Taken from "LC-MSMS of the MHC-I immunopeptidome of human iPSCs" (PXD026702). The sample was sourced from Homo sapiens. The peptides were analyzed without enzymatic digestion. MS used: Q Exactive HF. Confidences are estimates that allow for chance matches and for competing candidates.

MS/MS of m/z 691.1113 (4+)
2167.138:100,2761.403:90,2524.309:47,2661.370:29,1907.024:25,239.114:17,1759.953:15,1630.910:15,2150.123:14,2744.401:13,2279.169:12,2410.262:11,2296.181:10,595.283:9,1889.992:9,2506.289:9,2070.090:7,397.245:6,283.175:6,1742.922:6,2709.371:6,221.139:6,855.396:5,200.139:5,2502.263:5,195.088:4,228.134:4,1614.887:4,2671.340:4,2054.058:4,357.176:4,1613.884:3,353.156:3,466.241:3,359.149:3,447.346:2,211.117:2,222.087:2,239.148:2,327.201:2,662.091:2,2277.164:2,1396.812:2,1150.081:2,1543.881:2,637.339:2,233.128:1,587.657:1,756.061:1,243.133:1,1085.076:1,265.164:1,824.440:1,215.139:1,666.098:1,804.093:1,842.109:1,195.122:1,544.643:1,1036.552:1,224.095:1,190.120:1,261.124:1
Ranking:
  THNLEPYFESFINNLRRRVDQL	near certain, 99%
Modifications: none
Formula: C123H189N37O36
Intensity explained: 69%
Bonds covered: 11 of 21
Residues the ladder does not order: T1-H2, I12-D20, Q21-L22
Matched peaks: 200.139 int. NL-CO | 211.117 a2 | 228.134 int. NL | 233.128 int. PY-CO | 239.114 b2 | 243.133 y2-NH3 | 261.124 int. PY | 353.156 b3 | 357.176 y3-H2O | 466.241 b4 | 595.283 b5 | 855.396 b7 | 1396.812 y11 | 1543.881 y12 | 1613.884 y13-NH3 | 1614.887 y13-NH3 iso1 | 1630.910 y13 | 1742.922 y14-NH3 | 1759.953 y14 | 1889.992 y15-NH3 | 1907.024 y15 | 2070.090 y16 | 2150.123 y17-NH3 | 2167.138 y17 | 2279.169 y18-NH3 | 2296.181 y18 | 2502.263 b20 | 2506.289 y20-NH3 | 2761.403 precursor